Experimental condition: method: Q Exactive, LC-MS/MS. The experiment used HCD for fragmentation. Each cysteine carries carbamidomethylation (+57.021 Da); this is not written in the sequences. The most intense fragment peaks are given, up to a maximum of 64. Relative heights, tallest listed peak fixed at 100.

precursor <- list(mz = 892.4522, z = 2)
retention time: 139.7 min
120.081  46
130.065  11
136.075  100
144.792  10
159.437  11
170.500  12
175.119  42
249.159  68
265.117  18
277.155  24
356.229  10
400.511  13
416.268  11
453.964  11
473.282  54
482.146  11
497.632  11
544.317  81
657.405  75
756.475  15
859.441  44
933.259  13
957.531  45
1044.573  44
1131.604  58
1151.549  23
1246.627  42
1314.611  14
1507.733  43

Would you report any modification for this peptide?
No modifications to list.

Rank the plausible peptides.
YLGGFDSSSNVLAGQLR, 99%

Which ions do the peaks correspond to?
* 175.119 = y1
* 416.268 = y3
* 473.282 = y4
* 544.317 = y5
* 657.405 = y6
* 756.475 = y7
* 957.531 = y9
* 1044.573 = y10
* 1131.604 = y11
* 1246.627 = y12
* 1507.733 = y15
* 277.155 = b2
* 249.159 = a2
* 120.081 = immonium F
* 136.075 = immonium Y